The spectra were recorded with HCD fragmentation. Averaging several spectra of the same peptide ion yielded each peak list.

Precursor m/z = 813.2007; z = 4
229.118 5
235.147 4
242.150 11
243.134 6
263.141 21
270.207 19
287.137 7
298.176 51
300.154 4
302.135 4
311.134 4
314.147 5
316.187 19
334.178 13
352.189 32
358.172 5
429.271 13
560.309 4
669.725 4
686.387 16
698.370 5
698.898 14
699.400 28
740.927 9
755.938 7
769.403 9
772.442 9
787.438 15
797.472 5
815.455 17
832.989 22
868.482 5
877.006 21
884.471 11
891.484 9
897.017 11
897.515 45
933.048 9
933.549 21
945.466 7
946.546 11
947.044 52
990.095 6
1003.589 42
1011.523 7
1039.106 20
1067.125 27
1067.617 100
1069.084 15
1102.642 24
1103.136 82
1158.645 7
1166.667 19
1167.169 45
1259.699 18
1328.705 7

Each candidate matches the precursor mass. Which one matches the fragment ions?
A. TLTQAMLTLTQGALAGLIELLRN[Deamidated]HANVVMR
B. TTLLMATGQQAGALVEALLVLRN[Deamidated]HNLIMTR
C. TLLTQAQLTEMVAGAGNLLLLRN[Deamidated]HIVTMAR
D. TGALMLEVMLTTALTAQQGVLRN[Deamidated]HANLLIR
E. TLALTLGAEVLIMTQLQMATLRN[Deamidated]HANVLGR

TTLLMATGQQAGALVEALLVLRN[Deamidated]HNLIMTR, candidate B.

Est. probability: 0.85
Lower-ranked matches: TTLLMATGQQAGALVEALLVLRNHN[Deamidated]LIMTR (prob. 0.15)
Identified fragments (first sequence):
229.118  int(VE)
242.150  int(GAL)
287.137  int(TGQ)
298.176  b(3)-H2O
300.154  int(VEA)
314.147  int(GQQ)
316.187  b(3)
358.172  int(ATGQ)
429.271  b(4)
560.309  b(5)
740.927  y(12)++
797.472  y(13)++
832.989  y(14)++
884.471  y(7)
897.515  y(15)++
947.044  y(16)++
1003.589  y(17)++
1039.106  y(18)++
1067.617  y(19)++
1103.136  y(20)++
1158.645  y(21)-NH3++
1167.169  y(21)++
1259.699  y(23)++